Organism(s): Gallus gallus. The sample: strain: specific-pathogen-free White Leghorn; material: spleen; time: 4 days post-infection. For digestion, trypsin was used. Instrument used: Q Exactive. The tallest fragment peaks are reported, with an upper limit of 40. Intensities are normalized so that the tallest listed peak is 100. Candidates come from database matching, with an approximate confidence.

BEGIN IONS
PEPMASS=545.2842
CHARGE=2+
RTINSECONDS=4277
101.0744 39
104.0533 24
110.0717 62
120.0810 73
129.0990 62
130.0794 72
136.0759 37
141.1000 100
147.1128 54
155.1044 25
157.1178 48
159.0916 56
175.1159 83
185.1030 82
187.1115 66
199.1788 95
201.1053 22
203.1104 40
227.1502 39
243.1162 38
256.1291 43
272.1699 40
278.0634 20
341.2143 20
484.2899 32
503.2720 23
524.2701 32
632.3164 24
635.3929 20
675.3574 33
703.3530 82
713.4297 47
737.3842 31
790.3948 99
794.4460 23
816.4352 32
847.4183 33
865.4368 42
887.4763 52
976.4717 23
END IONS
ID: LWDAETGGLK 0.90
Modifications: none
Chemical formula: C49H76N12O16
Precursor error: +3.3 ppm
Intensity explained: 14%
Backbone bonds with an ion: 4 of 9
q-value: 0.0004
Organism: Gallus gallus
Residues whose order the peaks leave open: A4-L9
Assigned peaks: 147.11 is y1 | 159.09 is immonium W | 675.36 is y7 | 790.39 is y8 | 976.47 is y9